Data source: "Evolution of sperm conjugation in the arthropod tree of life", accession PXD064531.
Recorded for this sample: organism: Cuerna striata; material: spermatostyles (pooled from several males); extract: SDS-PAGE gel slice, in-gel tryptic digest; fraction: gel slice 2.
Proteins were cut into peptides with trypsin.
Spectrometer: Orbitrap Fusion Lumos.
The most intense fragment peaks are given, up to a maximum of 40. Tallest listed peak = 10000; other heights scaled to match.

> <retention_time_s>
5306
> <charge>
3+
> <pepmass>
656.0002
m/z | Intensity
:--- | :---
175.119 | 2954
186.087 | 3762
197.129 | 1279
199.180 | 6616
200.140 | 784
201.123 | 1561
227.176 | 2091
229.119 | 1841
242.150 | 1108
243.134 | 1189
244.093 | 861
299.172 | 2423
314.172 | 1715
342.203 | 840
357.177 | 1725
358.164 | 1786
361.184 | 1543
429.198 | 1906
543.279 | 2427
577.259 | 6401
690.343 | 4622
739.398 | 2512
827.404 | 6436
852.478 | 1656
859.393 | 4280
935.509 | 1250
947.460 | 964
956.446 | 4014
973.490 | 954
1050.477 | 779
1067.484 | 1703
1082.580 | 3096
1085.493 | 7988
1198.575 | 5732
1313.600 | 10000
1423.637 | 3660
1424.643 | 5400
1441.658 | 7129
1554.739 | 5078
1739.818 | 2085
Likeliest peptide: LLGQIQDIEEHISEADR
Estimated probability: 0.99
Mods: none | Formula: C83H136N24O31 | Mass error: -0.8 ppm | Intensity explained: 80% | Bonds covered: 12 of 16 | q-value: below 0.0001 | Protein match: Lon protease homolog, mitochondrial (g.29289, A0A1B6H1P4) | Residues: 217-233 | Order not shown by the fragments: G3-Q4, S13-E14, A15-D16
Labelled peaks: {"y1 +R": 175.119, "y3 +AD": 361.184, "y5 +SE": 577.259, "y6 +I": 690.343, "y7 +H": 827.404, "y8 +E": 956.446, "y9 +E": 1085.493, "y10 +I": 1198.575, "y11 +D": 1313.600, "y12 +Q": 1441.658, "y13 +I": 1554.739, "y15 +GQ": 1739.818, "b2 +LL": 227.176, "y9-H2O": 1067.484, "y12-H2O": 1423.637, "y12-NH3": 1424.643, "a2": 199.180, "GQ internal": 186.087, "IS internal": 201.123, "DI internal": 229.119, "QI internal": 242.150, "IE internal": 243.134, "QD internal": 244.093, "LGQ internal": 299.172, "IQD internal": 357.177, "DIE internal": 358.164}
Likely co-fragmented peptide: KLDGEPVITEIV/2 at m/z 656.87, with b5 543.279, b7 739.398, b8 852.478, b10 1082.580